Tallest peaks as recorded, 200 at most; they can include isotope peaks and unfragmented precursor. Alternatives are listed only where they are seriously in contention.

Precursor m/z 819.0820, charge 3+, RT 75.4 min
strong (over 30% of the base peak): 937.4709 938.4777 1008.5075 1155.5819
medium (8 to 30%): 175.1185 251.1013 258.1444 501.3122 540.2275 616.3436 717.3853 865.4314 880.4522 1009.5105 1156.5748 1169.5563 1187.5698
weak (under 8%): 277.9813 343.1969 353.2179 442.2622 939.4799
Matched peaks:
175.1185  y1
501.3122  y4
616.3436  y5
717.3853  y6
880.4522  y7
937.4709  y8
1008.5075  y9
1155.5819  y10
258.1444  b3
442.2622  b5
1187.5698  b12
353.2179  b4-H2O
1169.5563  b12-H2O
343.1969  internal-QTL
938.4777  y8 iso1
939.4799  y8 iso2
1009.5105  y9 iso1
Candidate sequences:
1) AVSLAWSADGQTLFAGYTDNVIR 99%
Mods: none | Elemental formula: C110H167N29O35 | Precursor error: +2.5 ppm | Share of listed intensity explained: 85% | Bond coverage: 11 of 22 | From protein: Small ribosomal subunit protein RACK1 (ASC1, P38011) | Protein positions: 289-311 | Specificity: one end was not made by the enzyme | Order not shown by the fragments: A1-S3, L4-A5, W6-T12, N20-I22

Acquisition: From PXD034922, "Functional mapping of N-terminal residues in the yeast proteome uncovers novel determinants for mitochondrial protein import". Species: Saccharomyces cerevisiae. The study tests whether N-terminal acetyltransferases NatA, NatB and NatC bind translating ribosomes that make specific sets of proteins, especially mitochondrial precursors for NatC. Protein A-tagged catalytic subunits (Ard1p, Nat3p, Mak3p) were immunoprecipitated by selective translating ribosome affinity purification, with an untagged strain as control. Co-purified proteins were identified by label-free LC-MS/MS in two independent experiments. The proteins underwent trypsin digestion. Precursors were fragmented using HCD; instrument: Q Exactive.